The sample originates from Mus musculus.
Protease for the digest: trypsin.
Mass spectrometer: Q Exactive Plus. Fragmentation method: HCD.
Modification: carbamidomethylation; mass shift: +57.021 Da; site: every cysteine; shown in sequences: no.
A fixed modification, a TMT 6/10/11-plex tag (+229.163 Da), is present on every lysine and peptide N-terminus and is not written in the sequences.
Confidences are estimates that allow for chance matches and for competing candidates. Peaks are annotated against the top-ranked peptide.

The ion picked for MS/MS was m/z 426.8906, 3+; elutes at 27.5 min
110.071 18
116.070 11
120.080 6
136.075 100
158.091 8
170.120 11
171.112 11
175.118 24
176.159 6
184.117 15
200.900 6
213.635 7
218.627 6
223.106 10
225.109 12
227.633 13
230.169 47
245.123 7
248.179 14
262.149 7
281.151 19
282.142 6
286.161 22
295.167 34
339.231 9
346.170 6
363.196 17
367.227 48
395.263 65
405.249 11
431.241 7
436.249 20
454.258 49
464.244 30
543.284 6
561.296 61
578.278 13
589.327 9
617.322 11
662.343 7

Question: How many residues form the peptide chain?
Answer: 9 amino acid residues.

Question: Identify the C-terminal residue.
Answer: R (arginine).

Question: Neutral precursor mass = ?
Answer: Neutral mass: 1277.650 Da; formula: (m/z − 1.00728) × 3.

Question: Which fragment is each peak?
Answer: 136.075 -> Y immonium; 561.296 -> y5+; 454.258 -> b2+; 367.227 -> b1+; 230.169 -> whole tag; 464.244 -> y4+; 175.118 -> y1+; 436.249 -> b2-H2O+; 281.151 -> y5++; 110.071 -> H immonium; 363.196 -> y3+; 184.117 -> b1++; 227.633 -> b2++; 617.322 -> b3+; 339.231 -> a1+; 589.327 -> a3+; 158.091 -> y1-NH3+; 662.343 -> y6+; 245.123 -> y2-NH3+; 262.149 -> y2+; 218.627 -> b2-H2O++; 346.170 -> y3-NH3+; 543.284 -> y5-H2O+

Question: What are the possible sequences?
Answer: HSYTPTTSR, 0.99

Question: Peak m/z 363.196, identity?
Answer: That's y3+ at m/z 363.196, in other words the last 3 residues (TSR), charge 1+.

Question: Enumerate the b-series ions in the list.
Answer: b1, b2 and b3.